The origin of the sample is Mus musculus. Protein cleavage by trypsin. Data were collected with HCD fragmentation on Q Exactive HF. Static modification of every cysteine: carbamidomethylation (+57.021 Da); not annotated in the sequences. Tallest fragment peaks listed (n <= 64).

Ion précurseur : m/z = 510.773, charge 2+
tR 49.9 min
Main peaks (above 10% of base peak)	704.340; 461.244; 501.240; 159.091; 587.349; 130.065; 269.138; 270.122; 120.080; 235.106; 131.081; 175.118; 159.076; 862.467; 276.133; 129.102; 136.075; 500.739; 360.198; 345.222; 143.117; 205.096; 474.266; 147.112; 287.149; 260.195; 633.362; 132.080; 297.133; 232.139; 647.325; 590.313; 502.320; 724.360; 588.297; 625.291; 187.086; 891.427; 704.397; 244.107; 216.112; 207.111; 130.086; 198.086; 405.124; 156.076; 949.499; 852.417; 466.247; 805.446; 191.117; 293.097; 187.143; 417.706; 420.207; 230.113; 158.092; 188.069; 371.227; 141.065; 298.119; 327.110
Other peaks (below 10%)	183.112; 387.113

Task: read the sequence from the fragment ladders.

The precursor at m/z 510.773, charge 2+, has a neutral mass of 1019.531 Da.

The y series is read from the C-terminus and starts from water plus a proton (19.018):
y1 147.112: +128.094 = K
y2 260.195: +113.083 = L/I
y4 502.320: +242.125 = a gap, perhaps E + L/I, or K + N
y5 633.362: +131.042 = M
y6 704.397: +71.035 = A
y7 805.446: +101.049 = T
y8 862.467: +57.021 = G
y9 949.499: +87.032 = S
MH+ minus the last y ion: 71.04 = A

What the steps support is ASGTAM[242.125 Da]LK; they leave the rest open. L = Leu or Ile.

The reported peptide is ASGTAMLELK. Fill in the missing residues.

242.125: LE, 242.127 by calculation
The peptide's calculated mass is 1019.532 Da.

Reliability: almost certain, 99%
Fragment annotation: a2 = 131.081, b2 = 159.076, y8 = 862.467, y1-H2O = 129.102, y1 = 147.112, y2 = 260.195, y5 = 633.362, y4 = 502.320, y6 = 704.397, y1-NH3 = 130.086, b3-H2O = 198.086, y9 = 949.499, y9-H2O++ = 466.247, y7 = 805.446, y3-H2O = 371.227, b2-H2O = 141.065